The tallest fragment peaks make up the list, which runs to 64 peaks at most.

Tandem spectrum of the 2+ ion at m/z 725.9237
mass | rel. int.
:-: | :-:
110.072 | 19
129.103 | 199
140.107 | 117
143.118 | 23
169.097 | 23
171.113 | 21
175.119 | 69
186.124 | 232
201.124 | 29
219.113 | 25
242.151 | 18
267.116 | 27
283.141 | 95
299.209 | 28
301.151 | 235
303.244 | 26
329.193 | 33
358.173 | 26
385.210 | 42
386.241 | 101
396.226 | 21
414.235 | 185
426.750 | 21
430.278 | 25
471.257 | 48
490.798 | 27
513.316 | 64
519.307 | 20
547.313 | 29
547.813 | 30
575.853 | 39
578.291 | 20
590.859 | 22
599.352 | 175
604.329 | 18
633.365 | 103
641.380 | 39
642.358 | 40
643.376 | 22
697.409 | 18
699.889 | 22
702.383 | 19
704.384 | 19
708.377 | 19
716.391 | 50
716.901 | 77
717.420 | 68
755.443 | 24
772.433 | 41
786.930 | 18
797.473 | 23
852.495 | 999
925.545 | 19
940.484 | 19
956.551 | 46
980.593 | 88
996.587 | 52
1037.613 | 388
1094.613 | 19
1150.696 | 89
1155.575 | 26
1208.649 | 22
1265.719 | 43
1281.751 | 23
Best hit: GKDIGKPIEK(+56.03)GPR
Chance of being right: 0.90
Formula: C64H111N19O19; Bond coverage: 11 of 12; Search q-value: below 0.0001; Protein match: Endothelial differentiation-related factor 1 (EDF1, O60869); Protein positions: 134-146; Order taken from the database: G11-P12
Interpreted peaks: 143.118 internal IG-CO, 169.097 b2-NH3, 171.113 internal IG, 175.119 y1, 186.124 b2, 242.151 internal K(+56.03)G, 283.141 b3-H2O, 299.209 internal IGK, 301.151 b3, 329.193 y3, 386.241 a4, 396.226 b4-H2O, 414.235 b4, 426.750 y7²⁺, 471.257 b5, 490.798 y8²⁺, 513.316 y4, 519.307 y9²⁺, 575.853 y10²⁺, 599.352 b6, 633.365 y11²⁺, 642.358 y5, 697.409 y12²⁺, 755.443 y6, 852.495 y7, 980.593 y8, 1037.613 y9, 1150.696 y10, 1265.719 y11

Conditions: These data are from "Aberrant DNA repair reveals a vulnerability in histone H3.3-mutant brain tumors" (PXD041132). Organism(s): Homo sapiens. The sample: strain: U2OS; material: cells (histone gel bands from total extract). Digested with trypsin. Spectra were recorded on Q Exactive HF using HCD fragmentation.